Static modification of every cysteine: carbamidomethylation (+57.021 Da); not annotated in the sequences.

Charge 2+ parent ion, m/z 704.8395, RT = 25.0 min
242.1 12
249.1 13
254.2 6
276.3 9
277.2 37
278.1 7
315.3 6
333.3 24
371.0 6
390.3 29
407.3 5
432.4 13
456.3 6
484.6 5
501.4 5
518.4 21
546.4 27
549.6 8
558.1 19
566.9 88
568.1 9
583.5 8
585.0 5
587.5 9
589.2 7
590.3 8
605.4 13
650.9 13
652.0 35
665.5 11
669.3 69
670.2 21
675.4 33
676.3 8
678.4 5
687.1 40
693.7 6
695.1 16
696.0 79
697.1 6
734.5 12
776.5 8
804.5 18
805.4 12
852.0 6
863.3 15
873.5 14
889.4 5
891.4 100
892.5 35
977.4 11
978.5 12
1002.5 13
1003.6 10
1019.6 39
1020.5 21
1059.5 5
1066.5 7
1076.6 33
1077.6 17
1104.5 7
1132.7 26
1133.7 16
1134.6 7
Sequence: FEIQSEENVGTR
Assignment confidence: very strong
Modified residues: none
Molecular formula: C59H93N17O23
Monoisotopic mass: 1407.6630 Da
Mass error: +1.0 ppm
Matched intensity: 65%
Backbone bonds with an ion: 9 of 11
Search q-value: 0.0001
Neutral mass: 1407.664 Da
Labelled peaks: y2 = 276.3, y3 = 333.3, y4 = 432.4, y5 = 546.4, y6 = 675.4, y7 = 804.5, y8 = 891.4, y9 = 1019.6, y10 = 1132.7, y10 2+ = 566.9, b2 = 277.2, b3 = 390.3, b4 = 518.4, b5 = 605.4, b6 = 734.5, b7 = 863.3, b8 = 977.4, b9 = 1076.6, y3-H2O = 315.3, y8-H2O = 873.5, y10-H2O 2+ = 558.1, b4-NH3 = 501.4, b5-H2O = 587.5, b9-NH3 = 1059.5, a2 = 249.1, precursor-H2O 2+ = 696.0, y6 isotope = 676.3, y8 isotope = 892.5, y9 isotope = 1020.5, b9 isotope = 1077.6

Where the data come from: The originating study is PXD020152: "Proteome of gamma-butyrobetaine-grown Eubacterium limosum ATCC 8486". Species: Eubacterium limosum. Conditions of this sample: strain: ATCC 8486; genome: CP019962.1; material: cells; treatment: gamma-butyrobetaine as growth substrate; dose: 50 mM; medium: defined anaerobic low salt medium. Proteins were cut into peptides with trypsin. The measurements were made on Orbitrap Fusion. Fragment m/z values are accurate only to about 0.5.